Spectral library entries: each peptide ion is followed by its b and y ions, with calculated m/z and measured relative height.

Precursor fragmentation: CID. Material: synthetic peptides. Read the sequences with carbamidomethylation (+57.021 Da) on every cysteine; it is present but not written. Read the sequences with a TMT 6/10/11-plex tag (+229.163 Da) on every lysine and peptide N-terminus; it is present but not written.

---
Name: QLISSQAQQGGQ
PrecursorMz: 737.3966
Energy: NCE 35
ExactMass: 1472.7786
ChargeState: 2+
peaks:
- [261.119, 9, "y3"]
- [358.229, 6, "b1"]
- [389.178, 26, "y4"]
- [471.313, 14, "b2"]
- [517.237, 19, "y5"]
- [584.397, 100, "b3"]
- [588.274, 27, "y6"]
- [671.429, 30, "b4"]
- [716.332, 10, "y7"]
- [758.461, 13, "b5"]
- [803.364, 19, "y8"]
- [886.520, 47, "b6"]
- [890.396, 72, "y9"]
- [957.557, 46, "b7"]
- [1003.480, 9, "y10"]
- [1085.615, 60, "b8"]
- [1116.564, 5, "y11"]
- [1213.674, 39, "b9"]
- [1270.695, 8, "b10"]
- [1327.717, 11, "b11"]

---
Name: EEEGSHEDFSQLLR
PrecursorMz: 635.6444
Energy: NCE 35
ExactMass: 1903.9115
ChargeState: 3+
peaks:
- [288.203, 5, "y2"]
- [359.213, 4, "b1"]
- [382.227, 3, "y6(2+)"]
- [401.287, 6, "y3"]
- [439.740, 3, "y7(2+)"]
- [449.709, 43, "b6(2+)"]
- [488.255, 16, "b2"]
- [504.261, 2, "y8(2+)"]
- [514.230, 31, "b7(2+)"]
- [529.346, 9, "y4"]
- [571.744, 100, "b8(2+)"]
- [572.791, 48, "y9(2+)"]
- [616.378, 36, "y5"]
- [617.298, 41, "b3"]
- [644.818, 8, "y11(2+)"]
- [645.278, 19, "b9(2+)"]
- [674.319, 17, "b4"]
- [688.794, 5, "b10(2+)"]
- [709.339, 9, "y12(2+)"]
- [752.823, 19, "b11(2+)"]
- [761.352, 58, "b5"]
- [763.446, 49, "y6"]
- [773.860, 12, "y13(2+)"]
- [809.365, 28, "b12(2+)"]
- [865.907, 19, "b13(2+)"]
- [878.473, 69, "y7"]
- [898.410, 5, "b6"]
- [1007.516, 51, "y8"]
- [1027.453, 3, "b7"]
- [1144.575, 1, "y9"]

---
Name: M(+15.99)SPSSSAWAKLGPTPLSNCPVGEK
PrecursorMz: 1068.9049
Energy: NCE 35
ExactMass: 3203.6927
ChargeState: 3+
peaks:
- [376.276, 40, "y1"]
- [562.340, 40, "y3"]
- [665.355, 20, "y10(2+)"]
- [754.403, 60, "b10(2+)"]
- [758.461, 80, "y5"]
- [792.916, 20, "y13(2+)"]
- [810.945, 60, "b11(2+)"]
- [839.455, 80, "b12(2+)"]
- [849.458, 20, "y14(2+)"]
- [893.424, 20, "b7"]
- [918.492, 40, "y6"]
- [938.506, 40, "b14(2+)"]
- [987.032, 20, "b15(2+)"]
- [1028.087, 60, "y15(2+)"]
- [1043.574, 40, "b16(2+)"]
- [1119.567, 40, "y8"]
- [1144.111, 20, "b18(2+)"]
- [1156.646, 20, "y17(2+)"]
- [1192.164, 60, "y18(2+)"]
- [1322.712, 40, "y21(2+)"]
- [1329.703, 80, "y10"]
- [1371.239, 40, "y22(2+)"]
- [1415.219, 80, "b23(2+)"]
- [1527.804, 60, "y12"]
- [1584.825, 100, "y13"]
- [1697.909, 40, "y14"]

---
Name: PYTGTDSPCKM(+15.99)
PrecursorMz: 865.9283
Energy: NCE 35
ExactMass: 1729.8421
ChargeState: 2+
peaks:
- [490.286, 30, "b2"]
- [491.730, 7, "y6(2+)"]
- [591.334, 27, "b3"]
- [648.355, 13, "b4"]
- [683.342, 3, "y3"]
- [702.820, 10, "y10(2+)"]
- [749.403, 20, "b5"]
- [780.395, 17, "y4"]
- [783.405, 100, "b10(2+)"]
- [951.462, 23, "b7"]
- [982.453, 7, "y6"]
- [1083.501, 7, "y7"]
- [1140.523, 13, "y8"]
- [1208.546, 3, "b9"]
- [1241.570, 7, "y9"]

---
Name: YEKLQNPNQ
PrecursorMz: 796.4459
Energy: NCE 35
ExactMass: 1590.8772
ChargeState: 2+
peaks:
- [261.119, 3, "y2"]
- [358.172, 14, "y3"]
- [393.234, 5, "b1"]
- [472.215, 7, "y4"]
- [496.813, 5, "b4(2+)"]
- [522.276, 12, "b2"]
- [560.842, 17, "b5(2+)"]
- [600.274, 6, "y5"]
- [617.863, 100, "b6(2+)"]
- [666.390, 19, "b7(2+)"]
- [713.358, 3, "y6"]
- [723.411, 85, "b8(2+)"]
- [879.534, 8, "b3"]
- [992.618, 8, "b4"]
- [1070.616, 9, "y7"]
- [1120.677, 21, "b5"]
- [1199.658, 5, "y8"]
- [1234.720, 33, "b6"]

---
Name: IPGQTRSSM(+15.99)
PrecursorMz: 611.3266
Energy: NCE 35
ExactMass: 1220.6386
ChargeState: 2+
peaks:
- [343.254, 54, "b1"]
- [440.307, 8, "b2"]
- [441.772, 4, "b6(2+)"]
- [497.328, 8, "b3"]
- [528.804, 12, "b8(2+)"]
- [879.399, 100, "y8"]

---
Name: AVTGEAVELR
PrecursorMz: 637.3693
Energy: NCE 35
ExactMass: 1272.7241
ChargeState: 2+
peaks:
- [288.203, 62, "y2"]
- [294.179, 1, "y5(2+)"]
- [301.207, 19, "b1"]
- [358.701, 4, "y6(2+)"]
- [387.211, 2, "y7(2+)"]
- [400.276, 23, "b2"]
- [417.246, 5, "y3"]
- [437.735, 3, "y8(2+)"]
- [487.269, 7, "y9(2+)"]
- [501.323, 13, "b3"]
- [516.314, 5, "y4"]
- [558.345, 21, "b4"]
- [587.351, 49, "y5"]
- [687.387, 39, "b5"]
- [716.394, 7, "y6"]
- [758.425, 26, "b6"]
- [773.415, 14, "y7"]
- [857.493, 27, "b7"]
- [874.463, 27, "y8"]
- [973.531, 23, "y9"]
- [986.536, 100, "b8"]
- [1099.620, 25, "b9"]

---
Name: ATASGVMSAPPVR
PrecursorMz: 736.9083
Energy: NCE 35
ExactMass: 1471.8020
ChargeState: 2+
peaks:
- [274.187, 3, "y2"]
- [301.207, 48, "b1"]
- [313.685, 1, "y6(2+)"]
- [371.240, 6, "y3"]
- [402.255, 42, "b2"]
- [428.739, 2, "y8(2+)"]
- [468.293, 91, "y4"]
- [473.292, 100, "b3"]
- [500.766, 1, "y10(2+)"]
- [536.284, 2, "y11(2+)"]
- [539.330, 24, "y5"]
- [560.324, 35, "b4"]
- [586.808, 2, "y12(2+)"]
- [617.346, 53, "b5"]
- [626.362, 32, "y6"]
- [716.414, 89, "b6"]
- [757.403, 48, "y7"]
- [847.455, 52, "b7"]
- [856.471, 21, "y8"]
- [913.492, 56, "y9"]
- [934.487, 77, "b8"]
- [1000.524, 79, "y10"]
- [1005.524, 100, "b9"]
- [1071.562, 60, "y11"]
- [1102.576, 5, "b10"]
- [1172.609, 95, "y12"]
- [1199.629, 2, "b11"]
- [1298.698, 18, "b12"]

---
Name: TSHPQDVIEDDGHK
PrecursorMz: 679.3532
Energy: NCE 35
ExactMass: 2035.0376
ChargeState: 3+
peaks:
- [257.171, 7, "y2(2+)"]
- [285.682, 9, "y3(2+)"]
- [331.218, 5, "b1"]
- [343.195, 11, "y4(2+)"]
- [376.276, 43, "y1"]
- [390.714, 9, "b5(2+)"]
- [400.709, 13, "y5(2+)"]
- [418.250, 5, "b2"]
- [448.227, 81, "b6(2+)"]
- [465.230, 9, "y6(2+)"]
- [497.761, 100, "b7(2+)"]
- [513.335, 23, "y2"]
- [521.772, 10, "y7(2+)"]
- [554.303, 34, "b8(2+)"]
- [555.309, 70, "b3"]
- [570.356, 43, "y3"]
- [571.306, 33, "y8(2+)"]
- [618.825, 21, "b9(2+)"]
- [628.820, 11, "y9(2+)"]
- [652.362, 14, "b4"]
- [685.383, 10, "y4"]
- [733.852, 18, "b11(2+)"]
- [741.375, 43, "y11(2+)"]
- [762.362, 12, "b12(2+)"]
- [780.420, 8, "b5"]
- [800.410, 27, "y5"]
- [809.905, 4, "y12(2+)"]
- [830.892, 34, "b13(2+)"]
- [853.421, 5, "y13(2+)"]
- [895.447, 26, "b6"]
- [929.453, 33, "y6"]
- [994.516, 8, "b7"]
- [1042.537, 22, "y7"]
- [1107.600, 5, "b8"]
- [1141.605, 5, "y8"]
- [1236.642, 4, "b9"]
- [1256.632, 4, "y9"]
- [1351.669, 5, "b10"]
- [1466.696, 3, "b11"]
- [1481.743, 1, "y11"]
- [1523.718, 2, "b12"]

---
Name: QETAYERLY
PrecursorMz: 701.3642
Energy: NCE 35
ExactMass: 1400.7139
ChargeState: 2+
peaks:
- [295.165, 3, "y2"]
- [358.229, 13, "b1"]
- [451.266, 24, "y3"]
- [487.271, 23, "b2"]
- [554.285, 100, "b7(2+)"]
- [580.309, 5, "y4"]
- [588.319, 16, "b3"]
- [610.827, 31, "b8(2+)"]
- [659.356, 28, "b4"]
- [743.372, 6, "y5"]
- [814.409, 7, "y6"]
- [822.419, 29, "b5"]
- [915.457, 31, "y7"]
- [951.462, 33, "b6"]
- [1044.500, 21, "y8"]

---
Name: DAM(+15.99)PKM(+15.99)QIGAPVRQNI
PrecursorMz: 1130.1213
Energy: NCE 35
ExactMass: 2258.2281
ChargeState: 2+
peaks:
- [345.197, 8, "b1"]
- [416.234, 5, "b2"]
- [530.305, 5, "y4"]
- [563.270, 7, "b3"]
- [726.426, 25, "y6"]
- [797.463, 5, "y7"]
- [815.938, 5, "b11(2+)"]
- [848.990, 15, "y13(2+)"]
- [854.484, 25, "y8"]
- [922.508, 5, "y14(2+)"]
- [943.523, 8, "b13(2+)"]
- [958.026, 100, "y15(2+)"]
- [967.568, 8, "y9"]
- [1007.553, 3, "b14(2+)"]
- [1017.580, 5, "b5"]
- [1064.574, 18, "b15(2+)"]
- [1095.627, 5, "y10"]
- [1164.616, 2, "b6"]
- [1242.662, 5, "y11"]
- [1292.674, 2, "b7"]
- [1405.758, 8, "b8"]
- [1533.817, 7, "b10"]
- [1696.973, 11, "y13"]
- [1729.938, 2, "b12"]
- [1915.046, 5, "y15"]

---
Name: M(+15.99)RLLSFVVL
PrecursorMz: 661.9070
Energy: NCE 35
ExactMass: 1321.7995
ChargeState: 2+
peaks:
- [497.291, 33, "b6(2+)"]
- [533.307, 33, "b2"]
- [546.826, 83, "b7(2+)"]
- [564.339, 100, "y5"]
- [596.360, 100, "b8(2+)"]
- [1092.644, 17, "b7"]

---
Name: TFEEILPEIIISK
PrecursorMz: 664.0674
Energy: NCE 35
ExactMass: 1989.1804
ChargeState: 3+
peaks:
- [376.276, 100, "y1"]
- [463.308, 58, "y2"]
- [514.831, 12, "y7(2+)"]
- [571.373, 2, "y8(2+)"]
- [576.392, 31, "y3"]
- [689.476, 12, "y4"]
- [849.456, 4, "b5"]
- [962.540, 29, "b6"]
- [1188.635, 4, "b8"]